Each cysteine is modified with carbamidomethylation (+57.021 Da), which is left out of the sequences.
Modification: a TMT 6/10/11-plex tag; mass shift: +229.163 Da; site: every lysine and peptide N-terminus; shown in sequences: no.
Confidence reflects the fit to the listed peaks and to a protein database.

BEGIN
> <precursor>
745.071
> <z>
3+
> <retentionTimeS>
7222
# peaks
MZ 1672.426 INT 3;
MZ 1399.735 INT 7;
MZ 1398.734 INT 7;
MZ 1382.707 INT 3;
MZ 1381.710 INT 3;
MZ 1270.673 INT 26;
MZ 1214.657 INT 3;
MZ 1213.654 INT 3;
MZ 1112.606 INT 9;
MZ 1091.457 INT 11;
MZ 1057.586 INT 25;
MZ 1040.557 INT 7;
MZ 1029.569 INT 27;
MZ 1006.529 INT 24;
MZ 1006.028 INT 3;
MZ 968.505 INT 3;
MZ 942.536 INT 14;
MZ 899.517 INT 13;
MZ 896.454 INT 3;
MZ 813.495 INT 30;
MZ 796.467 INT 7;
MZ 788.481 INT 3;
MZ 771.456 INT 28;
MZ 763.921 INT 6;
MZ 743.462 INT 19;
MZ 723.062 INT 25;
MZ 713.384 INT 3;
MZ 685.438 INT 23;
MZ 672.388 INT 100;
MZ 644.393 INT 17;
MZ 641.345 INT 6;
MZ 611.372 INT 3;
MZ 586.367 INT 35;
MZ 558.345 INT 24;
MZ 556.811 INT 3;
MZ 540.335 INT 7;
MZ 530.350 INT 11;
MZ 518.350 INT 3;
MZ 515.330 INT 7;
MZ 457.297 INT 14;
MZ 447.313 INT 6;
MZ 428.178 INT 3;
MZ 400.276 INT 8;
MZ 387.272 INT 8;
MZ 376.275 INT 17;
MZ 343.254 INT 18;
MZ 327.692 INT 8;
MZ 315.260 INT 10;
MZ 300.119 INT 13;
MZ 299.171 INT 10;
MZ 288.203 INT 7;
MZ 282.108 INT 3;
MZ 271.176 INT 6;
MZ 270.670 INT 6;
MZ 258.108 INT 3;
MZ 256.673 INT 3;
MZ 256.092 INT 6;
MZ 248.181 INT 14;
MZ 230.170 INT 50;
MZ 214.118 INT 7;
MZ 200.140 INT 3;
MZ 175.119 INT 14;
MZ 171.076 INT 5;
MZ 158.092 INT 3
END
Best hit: IGGTNVQGM[Oxidation]TSEQVAQVLR (good, 90%)
Chemical formula: C90[13C]4H162N27[15N]O32S
Bonds covered: 16 of 18
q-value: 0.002
Source protein: InaD-like protein (PATJ, Q8NI35)
Residues: 296-314
Organism: Homo sapiens
Neutral mass: 2232.191 Da
Order not fixed by the main ion series: G8-T10
Peak identities: 175.119: y1; 288.203: y2; 387.272: y3; 515.330: y4; 586.367: y5; 685.438: y6; 813.495: y7; 942.536: y8; 1029.569: y9; 343.254: b1; 400.276: b2; 457.297: b3; 558.345: b4; 672.388: b5; 771.456: b6; 899.517: b7; 158.092: y1-NH3; 271.176: y2-NH3; 796.467: y7-NH3; 1112.606: y10-H2O; 556.811: y10-H2O²⁺; 1213.654: y11-CH4SO; 1270.673: y12-CH4SO; 1398.734: y13-CH4SO; 540.335: b4-H2O; 315.260: a1; 530.350: a4; 644.393: a5; 743.462: a6; 214.118: int NV; 258.108: int EQ; 299.171: int QVA; 230.170: cleaved tag; 1214.657: y11-CH4SO 13C; 1399.735: y13-CH4SO 13C

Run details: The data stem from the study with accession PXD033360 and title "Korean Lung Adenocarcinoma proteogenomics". The sample analysed here came from Homo sapiens. Sample details: material: lung tissue; clinical group: never-smoker lung adenocarcinoma without EGFR or ALK alteration; extract: tryptic peptides, high-pH reversed-phase fraction, global proteome; fraction: 20. Proteolysis: trypsin. Mass spectrometer: Q Exactive. Fragmentation method: HCD.